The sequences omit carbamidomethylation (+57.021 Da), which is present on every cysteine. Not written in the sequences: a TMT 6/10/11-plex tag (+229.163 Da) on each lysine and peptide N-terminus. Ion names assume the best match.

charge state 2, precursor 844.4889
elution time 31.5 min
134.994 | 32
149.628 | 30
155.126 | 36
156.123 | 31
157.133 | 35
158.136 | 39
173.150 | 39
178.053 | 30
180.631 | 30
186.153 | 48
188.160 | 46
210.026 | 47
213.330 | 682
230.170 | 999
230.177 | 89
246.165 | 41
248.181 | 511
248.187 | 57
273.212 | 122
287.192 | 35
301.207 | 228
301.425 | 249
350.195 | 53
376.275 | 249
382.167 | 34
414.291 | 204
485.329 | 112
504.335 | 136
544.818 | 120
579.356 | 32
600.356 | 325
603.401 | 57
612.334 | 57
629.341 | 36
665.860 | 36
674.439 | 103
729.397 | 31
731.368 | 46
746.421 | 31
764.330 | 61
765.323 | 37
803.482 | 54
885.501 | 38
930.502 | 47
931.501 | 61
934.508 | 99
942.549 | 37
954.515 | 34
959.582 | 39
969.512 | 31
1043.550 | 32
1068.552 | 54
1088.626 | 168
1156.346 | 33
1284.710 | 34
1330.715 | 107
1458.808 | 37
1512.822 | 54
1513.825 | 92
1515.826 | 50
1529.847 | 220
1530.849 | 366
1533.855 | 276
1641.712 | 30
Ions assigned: 230.170 [intact tag], 273.212 [a1], 301.207 [b1], 376.275 [y1], 414.291 [b2], 485.329 [b3], 504.335 [y2], 544.818 [y7²⁺], 600.356 [b4], 603.401 [y3], 629.341 [y9-NH3²⁺], 674.439 [y4], 729.397 [b5], 803.482 [y5], 885.501 [b6], 942.549 [y6-NH3], 959.582 [y6], 1068.552 [b8-NH3], 1088.626 [y7]
Candidate: ALADEREAVQK
Match probability: 0.99
PTMs: only the fixed ones | Elemental formula: C67[13C]8H128N18[15N]2O23 | Calculated monoisotopic mass: 1686.9670 Da | Measured neutral mass: 1686.963 Da | Stretches of unproven order: none

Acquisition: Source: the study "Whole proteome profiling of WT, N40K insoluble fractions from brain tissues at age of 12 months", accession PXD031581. The sample was taken from Mus musculus. Recorded for this sample: run type: fraction series; material: hippocampus; time: 12 months of age; extract: RIPA-insoluble fraction (8 M urea, 2% SDS); tmt mix: wild type and N40K transgenic; fraction: 34. The protein sample was treated with trypsin for digestion. Note that the data were acquired on Q Exactive HF with HCD fragmentation.